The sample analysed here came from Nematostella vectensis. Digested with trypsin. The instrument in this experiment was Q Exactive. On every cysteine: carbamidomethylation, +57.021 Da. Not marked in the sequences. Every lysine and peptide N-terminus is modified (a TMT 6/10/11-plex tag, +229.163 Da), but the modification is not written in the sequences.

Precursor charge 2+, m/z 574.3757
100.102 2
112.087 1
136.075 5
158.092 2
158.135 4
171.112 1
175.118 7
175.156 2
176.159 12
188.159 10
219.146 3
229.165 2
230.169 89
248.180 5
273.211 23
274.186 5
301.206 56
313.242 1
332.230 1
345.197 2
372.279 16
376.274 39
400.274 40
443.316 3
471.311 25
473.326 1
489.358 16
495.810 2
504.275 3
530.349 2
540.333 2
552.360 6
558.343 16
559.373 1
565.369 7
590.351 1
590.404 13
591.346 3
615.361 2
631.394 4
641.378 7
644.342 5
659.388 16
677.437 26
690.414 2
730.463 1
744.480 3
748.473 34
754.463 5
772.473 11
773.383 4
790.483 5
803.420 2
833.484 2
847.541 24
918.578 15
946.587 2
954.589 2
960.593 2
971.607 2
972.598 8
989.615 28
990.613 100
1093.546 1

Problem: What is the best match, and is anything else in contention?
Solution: AVASTLK, almost certain

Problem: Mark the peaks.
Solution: 376.274 -> y1+ | 489.358 -> y2+ | 590.404 -> y3+ | 677.437 -> y4+ | 748.473 -> y5+ | 847.541 -> y6+ | 301.206 -> b1+ | 400.274 -> b2+ | 471.311 -> b3+ | 558.343 -> b4+ | 659.388 -> b5+ | 772.473 -> b6+ | 730.463 -> y5-H2O+ | 540.333 -> b4-H2O+ | 641.378 -> b5-H2O+ | 754.463 -> b6-H2O+ | 273.211 -> a1+ | 372.279 -> a2+ | 443.316 -> a3+ | 530.349 -> a4+ | 631.394 -> a5+ | 744.480 -> a6+ | 565.369 -> parent-H2O++ | 171.112 -> int. VA | 230.169 -> intact tag

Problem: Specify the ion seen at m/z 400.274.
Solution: For m/z 400.274, the assignment is b2+: the first 2 residues (AV), charge 1+.